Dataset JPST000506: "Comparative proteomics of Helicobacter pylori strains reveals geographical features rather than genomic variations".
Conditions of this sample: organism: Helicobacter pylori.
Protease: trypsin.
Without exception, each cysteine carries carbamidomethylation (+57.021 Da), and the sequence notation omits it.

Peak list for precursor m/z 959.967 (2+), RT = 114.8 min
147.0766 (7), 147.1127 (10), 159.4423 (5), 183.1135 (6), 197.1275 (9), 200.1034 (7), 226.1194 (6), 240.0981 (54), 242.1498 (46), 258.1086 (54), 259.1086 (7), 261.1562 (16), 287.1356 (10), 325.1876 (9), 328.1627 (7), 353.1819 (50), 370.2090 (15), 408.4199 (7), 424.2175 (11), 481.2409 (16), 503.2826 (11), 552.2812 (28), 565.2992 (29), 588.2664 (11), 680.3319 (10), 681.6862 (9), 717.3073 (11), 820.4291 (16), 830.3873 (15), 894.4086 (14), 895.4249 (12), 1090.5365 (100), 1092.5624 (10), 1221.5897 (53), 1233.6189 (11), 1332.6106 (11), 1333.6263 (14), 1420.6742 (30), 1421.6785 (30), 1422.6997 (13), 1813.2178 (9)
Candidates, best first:
- EQLQAQMPVFEDELNK, almost certain
Chemical formula: C83H131N21O29S; Intensity explained: 74%; Bond coverage: 8 of 15; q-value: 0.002; Neutral mass: 1917.919 Da
Annotated peaks:
- y1, 147.1127
- PV internal, 197.1275
- QA internal, 200.1034
- b2-H2O, 240.0981
- QL internal, 242.1498
- b2, 258.1086
- y2, 261.1562
- QAQ internal, 328.1627
- b3-H2O, 353.1819
- QLQ internal, 370.2090
- b4-H2O, 481.2409
- y4, 503.2826
- b5-H2O, 552.2812
- PVFED internal, 588.2664
- b6-H2O, 680.3319
- PVFEDE internal, 717.3073
- y7, 894.4086
- y9, 1090.5365
- y10, 1221.5897
- y11-NH3, 1332.6106
- y12, 1420.6742
- y12 iso1, 1421.6785